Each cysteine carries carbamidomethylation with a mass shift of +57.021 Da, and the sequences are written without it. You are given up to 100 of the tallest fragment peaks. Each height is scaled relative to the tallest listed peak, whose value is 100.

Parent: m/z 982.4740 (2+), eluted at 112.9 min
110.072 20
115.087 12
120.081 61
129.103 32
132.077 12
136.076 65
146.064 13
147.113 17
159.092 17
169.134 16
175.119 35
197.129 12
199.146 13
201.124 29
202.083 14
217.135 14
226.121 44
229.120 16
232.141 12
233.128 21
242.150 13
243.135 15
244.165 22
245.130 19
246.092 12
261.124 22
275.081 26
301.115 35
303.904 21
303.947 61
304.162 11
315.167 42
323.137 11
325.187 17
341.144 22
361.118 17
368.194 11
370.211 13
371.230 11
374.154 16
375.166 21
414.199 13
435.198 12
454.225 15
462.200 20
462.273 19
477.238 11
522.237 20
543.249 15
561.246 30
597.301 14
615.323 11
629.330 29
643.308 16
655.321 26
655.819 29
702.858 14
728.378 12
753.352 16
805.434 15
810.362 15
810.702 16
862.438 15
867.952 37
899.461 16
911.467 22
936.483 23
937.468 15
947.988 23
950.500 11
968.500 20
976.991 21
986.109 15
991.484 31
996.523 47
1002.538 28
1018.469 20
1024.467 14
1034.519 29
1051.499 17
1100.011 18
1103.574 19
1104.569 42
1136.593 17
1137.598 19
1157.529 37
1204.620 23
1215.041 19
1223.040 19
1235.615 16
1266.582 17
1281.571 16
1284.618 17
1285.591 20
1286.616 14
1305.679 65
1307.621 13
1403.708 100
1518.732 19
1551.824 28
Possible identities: {"LSNMDPAMLENLLSMER": 0.99}
Mods: none
Elemental formula: C81H138N22O28S3
Theoretical neutral mass: 1962.9213 Da
Error: +6.2 ppm
Share of listed intensity explained: 17%
Bonds covered: 12 of 16
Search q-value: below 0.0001
Protein's organism: Mus musculus
Precursor neutral mass: 1962.933 Da
Stretches of unproven order: L1-S2, P6-A7, N11-L13
Peaks accounted for: y1 175.119 | b2 201.124 | y2 304.162 | b3 315.167 | y3 435.198 | y4 522.237 | y7 862.438 | y8 991.484 | y9 1104.569 | y10 1235.615 | y12 1403.708 | y13 1518.732

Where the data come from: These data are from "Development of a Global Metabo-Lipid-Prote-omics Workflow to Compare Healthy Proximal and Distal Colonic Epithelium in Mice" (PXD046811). The biological source of the sample is Mus musculus. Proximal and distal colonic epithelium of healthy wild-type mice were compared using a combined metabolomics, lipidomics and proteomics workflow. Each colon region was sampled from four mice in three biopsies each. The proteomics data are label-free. Conditions of this sample: genotype: wild type; health: healthy. The digestion used trypsin. How were the spectra acquired? On Q Exactive HF-X, using HCD.